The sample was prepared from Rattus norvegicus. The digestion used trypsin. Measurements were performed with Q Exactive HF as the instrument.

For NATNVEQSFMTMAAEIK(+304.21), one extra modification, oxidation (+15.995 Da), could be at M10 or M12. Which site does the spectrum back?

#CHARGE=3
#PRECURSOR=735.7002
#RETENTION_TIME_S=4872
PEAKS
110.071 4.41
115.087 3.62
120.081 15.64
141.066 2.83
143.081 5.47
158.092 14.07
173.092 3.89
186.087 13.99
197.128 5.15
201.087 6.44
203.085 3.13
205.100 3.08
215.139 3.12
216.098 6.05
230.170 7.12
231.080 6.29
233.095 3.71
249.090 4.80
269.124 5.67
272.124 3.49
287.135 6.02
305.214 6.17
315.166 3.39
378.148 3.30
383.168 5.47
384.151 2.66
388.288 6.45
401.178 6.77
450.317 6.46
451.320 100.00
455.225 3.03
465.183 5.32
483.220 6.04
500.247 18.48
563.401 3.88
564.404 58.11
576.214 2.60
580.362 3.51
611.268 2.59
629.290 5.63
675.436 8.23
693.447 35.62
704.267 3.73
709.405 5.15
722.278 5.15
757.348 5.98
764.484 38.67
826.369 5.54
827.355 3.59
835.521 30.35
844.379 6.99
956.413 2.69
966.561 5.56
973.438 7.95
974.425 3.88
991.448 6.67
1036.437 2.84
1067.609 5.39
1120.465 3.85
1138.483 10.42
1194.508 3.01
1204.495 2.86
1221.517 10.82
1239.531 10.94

Localized to M10: NATNVEQSFM(+15.99)TMAAEIK(+304.21). Looking at y6 at 966.561, b10 at 1138.483 and b11 at 1239.531, the match is with M10, not with M12.

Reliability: 0.99
Explained peaks: 451.320 -> y1, 564.404 -> y2, 764.484 -> y4, 693.447 -> y3, 835.521 -> y5, 500.247 -> b5, 120.081 -> Imm-F, 158.092 -> a2, 186.087 -> b2, 1239.531 -> b11, 1221.517 -> b11-H2O, 1138.483 -> b10, 675.436 -> y3-H2O, 973.438 -> b9-H2O, 844.379 -> b8, 401.178 -> b4, 991.448 -> b9, 201.087 -> internal-AE, 231.080 -> internal-M(+15.99)T-H2O, 305.214 -> tag ion, 216.098 -> internal-TN, 483.220 -> b5-NH3, 287.135 -> b3, 757.348 -> b7, 269.124 -> b3-H2O, 629.290 -> b6, 966.561 -> y6, 826.369 -> b8-H2O, 143.081 -> internal-AA, 383.168 -> b4-H2O, 1067.609 -> y7, 249.090 -> internal-M(+15.99)T, 173.092 -> internal-AT, 974.425 -> b9-NH3, 1120.465 -> b10-H2O, 233.095 -> internal-TM, 115.087 -> internal-AA-CO, 827.355 -> b8-NH3, 272.124 -> internal-AAE, 315.166 -> internal-TNV, 203.085 -> internal-MA, 205.100 -> internal-TM-CO, 384.151 -> b4-NH3